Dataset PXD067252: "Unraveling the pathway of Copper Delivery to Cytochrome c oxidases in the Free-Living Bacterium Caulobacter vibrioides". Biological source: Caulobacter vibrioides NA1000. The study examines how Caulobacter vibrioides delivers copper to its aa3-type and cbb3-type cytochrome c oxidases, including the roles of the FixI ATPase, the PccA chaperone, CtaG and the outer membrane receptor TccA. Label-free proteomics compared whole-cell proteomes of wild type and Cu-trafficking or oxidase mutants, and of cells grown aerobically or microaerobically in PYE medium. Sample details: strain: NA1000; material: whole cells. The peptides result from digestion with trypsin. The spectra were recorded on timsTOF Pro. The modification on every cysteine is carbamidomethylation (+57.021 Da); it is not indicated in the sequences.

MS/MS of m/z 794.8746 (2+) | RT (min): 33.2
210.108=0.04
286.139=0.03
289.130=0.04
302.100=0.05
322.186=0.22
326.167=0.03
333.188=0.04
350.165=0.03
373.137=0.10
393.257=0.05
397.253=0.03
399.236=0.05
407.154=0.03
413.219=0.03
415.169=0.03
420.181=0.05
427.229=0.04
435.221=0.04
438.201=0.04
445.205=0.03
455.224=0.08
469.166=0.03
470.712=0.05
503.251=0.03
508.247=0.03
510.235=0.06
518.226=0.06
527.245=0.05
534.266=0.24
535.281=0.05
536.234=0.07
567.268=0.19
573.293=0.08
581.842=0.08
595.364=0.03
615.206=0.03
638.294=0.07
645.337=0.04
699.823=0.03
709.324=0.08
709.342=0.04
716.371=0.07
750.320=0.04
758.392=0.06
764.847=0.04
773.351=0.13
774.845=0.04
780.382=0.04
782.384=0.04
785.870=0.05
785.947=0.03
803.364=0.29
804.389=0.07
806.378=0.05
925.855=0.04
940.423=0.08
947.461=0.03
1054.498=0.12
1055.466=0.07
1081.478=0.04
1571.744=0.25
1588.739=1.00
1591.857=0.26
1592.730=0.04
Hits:
  SVYDALHPGDPDFR (highly likely)
Molecular formula: C71H101N19O23; Theoretical neutral mass: 1587.7318 Da; Precursor mass error: +1.8 ppm; Intensity explained: 42%; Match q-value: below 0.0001; From protein: Spore coat polysaccharide biosynthesis protein spsF (CCNA_03690, A0A0H3CCV2); Residues: 202-215; Neutral mass: 1587.735 Da; Order not fixed by the main ion series: S1-Y3, D4-A5, P8-D10, P11-D12, F13-R14
Ion assignments: {"y2": 322.186, "b3": 350.165, "y3-NH3": 420.181, "y8++": 470.712, "b5-H2O": 518.226, "y4": 534.266, "b5": 536.234, "prec-H2O++": 785.870, "y7": 803.364, "y8": 940.423, "b10": 1055.466, "prec": 1588.739}